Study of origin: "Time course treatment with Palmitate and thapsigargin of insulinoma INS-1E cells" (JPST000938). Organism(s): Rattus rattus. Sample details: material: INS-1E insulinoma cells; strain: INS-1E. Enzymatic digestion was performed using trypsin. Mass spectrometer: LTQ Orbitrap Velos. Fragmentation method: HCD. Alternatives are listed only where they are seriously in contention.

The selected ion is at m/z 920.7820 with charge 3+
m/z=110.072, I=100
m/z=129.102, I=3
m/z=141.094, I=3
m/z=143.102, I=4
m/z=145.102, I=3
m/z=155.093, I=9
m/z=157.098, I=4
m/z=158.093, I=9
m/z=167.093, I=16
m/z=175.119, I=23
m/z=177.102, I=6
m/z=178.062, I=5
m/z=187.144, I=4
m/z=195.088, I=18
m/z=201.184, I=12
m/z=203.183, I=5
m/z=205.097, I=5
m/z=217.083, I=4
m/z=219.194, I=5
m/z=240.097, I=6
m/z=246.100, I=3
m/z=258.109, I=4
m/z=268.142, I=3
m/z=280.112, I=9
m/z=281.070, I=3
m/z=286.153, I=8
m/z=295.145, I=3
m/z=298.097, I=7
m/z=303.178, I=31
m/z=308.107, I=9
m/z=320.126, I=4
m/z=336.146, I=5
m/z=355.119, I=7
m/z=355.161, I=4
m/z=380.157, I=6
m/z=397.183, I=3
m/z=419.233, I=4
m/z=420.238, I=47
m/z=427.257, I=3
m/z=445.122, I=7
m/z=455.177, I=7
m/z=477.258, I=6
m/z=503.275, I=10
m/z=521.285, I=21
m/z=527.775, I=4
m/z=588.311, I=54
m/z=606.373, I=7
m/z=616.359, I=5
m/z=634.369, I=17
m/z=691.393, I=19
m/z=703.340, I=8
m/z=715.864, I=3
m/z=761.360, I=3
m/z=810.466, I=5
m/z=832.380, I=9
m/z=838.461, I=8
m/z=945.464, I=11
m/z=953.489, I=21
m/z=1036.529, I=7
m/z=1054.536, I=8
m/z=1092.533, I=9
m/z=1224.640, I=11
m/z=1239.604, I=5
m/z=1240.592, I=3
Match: [iTRAQ8plex]-DTIGFDTLGHC[Carbamidomethyl]FFLEDGVEQR [firm, 99%]
Modifications: an iTRAQ 8-plex tag on the N-terminus and carbamidomethylation on C11 | Bond coverage: 16 of 20 | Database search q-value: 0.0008 | Source protein: hyaluronoglucosaminidase (Cemip2, A0A0G2JZA7)
Fragment assignments:
m/z 175.119: y1 +R
m/z 303.178: y2 +Q
m/z 588.311: y5 +GVE
m/z 703.340: y6 +D
m/z 832.380: y7 +E
m/z 945.464: y8 +L
m/z 1092.533: y9 +F
m/z 1239.604: y10 +F
m/z 420.238: b1 +[iTRAQ8plex]-D
m/z 521.285: b2 +T
m/z 634.369: b3 +I
m/z 691.393: b4 +G
m/z 838.461: b5 +F
m/z 953.489: b6 +D
m/z 1054.536: b7 +T
m/z 1224.640: b9 +LG
m/z 158.093: y1-NH3
m/z 286.153: y2-NH3
m/z 503.275: b2-H2O
m/z 616.359: b3-H2O
m/z 1036.529: b7-H2O
m/z 606.373: a3
m/z 810.466: a5
m/z 129.102: internal-GV-CO
m/z 157.098: internal-GV
m/z 167.093: internal-GH-CO
m/z 177.102: internal-GF-CO
m/z 195.088: internal-GH
m/z 205.097: internal-GF
m/z 217.083: internal-DT
m/z 240.097: internal-EQ-H2O
m/z 258.109: internal-EQ
m/z 280.112: internal-C[Carbamidomethyl]F-CO
m/z 295.145: internal-FF
m/z 298.097: internal-HC[Carbamidomethyl]
m/z 308.107: internal-C[Carbamidomethyl]F
m/z 320.126: internal-GFD
m/z 355.119: internal-GHC[Carbamidomethyl]
m/z 419.233: internal-TIGF
m/z 455.177: internal-C[Carbamidomethyl]FF
m/z 110.072: immonium H
m/z 1240.592: y10 isotope